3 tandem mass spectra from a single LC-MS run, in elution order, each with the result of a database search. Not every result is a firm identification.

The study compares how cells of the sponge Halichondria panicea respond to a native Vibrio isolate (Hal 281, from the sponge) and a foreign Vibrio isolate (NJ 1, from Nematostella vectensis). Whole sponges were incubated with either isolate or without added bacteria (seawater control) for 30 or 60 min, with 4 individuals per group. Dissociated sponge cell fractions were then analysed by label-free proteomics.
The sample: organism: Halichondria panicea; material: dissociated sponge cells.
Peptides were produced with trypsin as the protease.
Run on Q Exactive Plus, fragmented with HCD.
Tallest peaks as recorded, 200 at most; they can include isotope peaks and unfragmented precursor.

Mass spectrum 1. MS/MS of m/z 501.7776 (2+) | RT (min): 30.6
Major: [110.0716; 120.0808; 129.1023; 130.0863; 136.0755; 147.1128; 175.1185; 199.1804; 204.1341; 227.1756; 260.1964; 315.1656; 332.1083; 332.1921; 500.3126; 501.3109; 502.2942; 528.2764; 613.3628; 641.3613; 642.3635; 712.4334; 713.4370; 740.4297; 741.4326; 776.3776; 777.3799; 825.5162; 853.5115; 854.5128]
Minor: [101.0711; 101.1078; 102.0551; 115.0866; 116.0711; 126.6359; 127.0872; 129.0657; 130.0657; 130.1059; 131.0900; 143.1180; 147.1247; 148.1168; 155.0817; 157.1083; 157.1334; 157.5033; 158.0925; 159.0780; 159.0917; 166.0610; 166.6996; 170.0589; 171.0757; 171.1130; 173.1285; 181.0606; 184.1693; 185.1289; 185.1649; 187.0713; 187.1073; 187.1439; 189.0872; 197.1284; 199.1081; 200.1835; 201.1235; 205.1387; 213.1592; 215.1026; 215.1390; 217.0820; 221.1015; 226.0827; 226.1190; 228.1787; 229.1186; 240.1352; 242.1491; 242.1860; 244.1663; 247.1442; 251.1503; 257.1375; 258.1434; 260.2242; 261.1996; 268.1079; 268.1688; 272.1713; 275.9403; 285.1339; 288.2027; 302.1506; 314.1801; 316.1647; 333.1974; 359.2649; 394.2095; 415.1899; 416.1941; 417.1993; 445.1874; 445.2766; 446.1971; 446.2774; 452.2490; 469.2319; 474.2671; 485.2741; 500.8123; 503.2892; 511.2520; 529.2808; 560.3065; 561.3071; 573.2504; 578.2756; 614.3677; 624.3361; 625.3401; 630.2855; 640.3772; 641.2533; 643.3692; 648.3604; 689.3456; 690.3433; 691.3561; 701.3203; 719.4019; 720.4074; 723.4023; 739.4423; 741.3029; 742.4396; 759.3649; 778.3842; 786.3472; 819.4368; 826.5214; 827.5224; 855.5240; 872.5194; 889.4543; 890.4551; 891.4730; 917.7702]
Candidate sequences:
- LISEDIQGK	confident, 99%
Mods: none
Calculated monoisotopic mass: 1001.5393 Da
Mass error: +1.3 ppm
Assigned peaks: immonium Q 101.07, immonium K 101.11, immonium E 102.06, y1-H2O 129.10, y1-NH3 130.09, y1-H2O M+1 130.11, y1-NH3 M+1 131.09, y1 147.11, y1 M+1 148.12, y2-NH3 187.11, a2 199.18, a2 M+1 200.18, y2 204.13, y2 M+1 205.14, b2 227.18, b2 M+1 228.18, y3-H2O 314.18, y3-NH3 315.17, int SED 332.11, y3 332.19, y3 M+1 333.20, y4 445.28, y4 M+1 446.28, y5 560.31, y5 M+1 561.31, y6 689.35, y6 M+1 690.34, y7 776.38, y7 M+1 777.38, y7 M+2 778.38, y8 889.45, y8 M+1 890.46

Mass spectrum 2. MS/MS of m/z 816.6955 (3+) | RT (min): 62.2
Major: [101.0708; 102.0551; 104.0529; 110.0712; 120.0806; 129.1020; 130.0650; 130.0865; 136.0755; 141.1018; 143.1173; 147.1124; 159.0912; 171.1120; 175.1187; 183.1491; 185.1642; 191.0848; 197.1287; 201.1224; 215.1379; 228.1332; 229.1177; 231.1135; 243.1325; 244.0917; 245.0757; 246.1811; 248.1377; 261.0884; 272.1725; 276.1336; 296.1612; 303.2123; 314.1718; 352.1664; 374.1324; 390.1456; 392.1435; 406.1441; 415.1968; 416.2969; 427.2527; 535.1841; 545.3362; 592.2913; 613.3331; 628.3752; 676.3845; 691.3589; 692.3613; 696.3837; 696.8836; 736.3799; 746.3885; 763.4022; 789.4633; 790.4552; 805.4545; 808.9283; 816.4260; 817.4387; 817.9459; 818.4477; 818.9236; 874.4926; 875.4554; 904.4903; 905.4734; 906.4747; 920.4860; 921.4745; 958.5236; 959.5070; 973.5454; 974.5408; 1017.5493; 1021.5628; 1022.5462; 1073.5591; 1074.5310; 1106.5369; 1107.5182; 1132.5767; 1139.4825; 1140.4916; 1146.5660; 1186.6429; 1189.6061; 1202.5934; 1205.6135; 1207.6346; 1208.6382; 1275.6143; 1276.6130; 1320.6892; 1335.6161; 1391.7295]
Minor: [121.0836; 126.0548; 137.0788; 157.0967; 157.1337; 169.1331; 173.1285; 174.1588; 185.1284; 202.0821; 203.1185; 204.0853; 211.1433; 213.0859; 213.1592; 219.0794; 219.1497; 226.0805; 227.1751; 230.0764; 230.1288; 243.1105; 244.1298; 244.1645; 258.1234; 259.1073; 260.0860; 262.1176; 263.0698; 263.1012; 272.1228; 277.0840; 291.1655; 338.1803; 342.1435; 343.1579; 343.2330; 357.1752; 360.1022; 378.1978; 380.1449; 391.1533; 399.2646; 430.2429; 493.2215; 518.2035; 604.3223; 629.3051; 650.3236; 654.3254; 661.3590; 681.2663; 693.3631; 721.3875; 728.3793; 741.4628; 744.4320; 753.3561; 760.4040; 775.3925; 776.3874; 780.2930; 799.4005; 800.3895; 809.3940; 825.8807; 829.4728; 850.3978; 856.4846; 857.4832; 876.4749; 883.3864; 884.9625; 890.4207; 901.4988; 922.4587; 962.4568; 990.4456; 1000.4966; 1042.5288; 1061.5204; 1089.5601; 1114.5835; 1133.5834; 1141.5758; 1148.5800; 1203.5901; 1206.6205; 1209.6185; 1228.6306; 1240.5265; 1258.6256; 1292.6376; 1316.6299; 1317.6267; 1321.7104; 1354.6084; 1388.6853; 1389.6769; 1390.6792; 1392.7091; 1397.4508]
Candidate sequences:
- QFMEFDEDNSGDIDIM[Oxidation]ELKR	fairly confident, 85%
- anything else	doubtful, 15%
Mods: oxidation on M16
Calculated monoisotopic mass: 2447.0621 Da
Mass error: +1.1 ppm
Assigned peaks: a1 101.07, immonium E 102.06, immonium M 104.05, immonium F 120.08, immonium F M+1 121.08, y1 175.12, a2 248.14, b2-H2O 258.12, b2-NH3 259.11, b2 276.13, y2 303.21, y5-NH3 2+ 338.18, b3-NH3 390.15, y3-NH3 399.26, y3 416.30, b4-H2O 518.20, y4 545.34, y5-CH4SO 628.38, y6-CH4SO 741.46, b6-H2O 780.29, y6 805.45, y14 2+ 825.88, y7-CH4SO 856.48, y7-CH4SO M+1 857.48, y15 2+ 883.39, y7 920.49, y9 1148.58, y10 1205.61, y10 M+1 1206.62, y11-NH3 1275.61, y11-NH3 M+1 1276.61, y11 1292.64, y12-H2O 1388.69, y12-H2O M+1 1389.68, y12-H2O M+2 1390.68

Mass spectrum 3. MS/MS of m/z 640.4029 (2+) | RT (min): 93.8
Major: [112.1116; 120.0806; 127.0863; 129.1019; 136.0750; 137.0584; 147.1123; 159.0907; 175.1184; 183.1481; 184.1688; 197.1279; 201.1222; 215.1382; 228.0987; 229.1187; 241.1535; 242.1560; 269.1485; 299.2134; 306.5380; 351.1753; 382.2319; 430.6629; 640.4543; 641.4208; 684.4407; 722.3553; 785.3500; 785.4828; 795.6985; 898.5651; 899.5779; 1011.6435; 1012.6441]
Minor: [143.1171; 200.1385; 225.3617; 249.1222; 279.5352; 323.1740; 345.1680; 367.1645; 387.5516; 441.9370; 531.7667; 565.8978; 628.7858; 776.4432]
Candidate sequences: unknown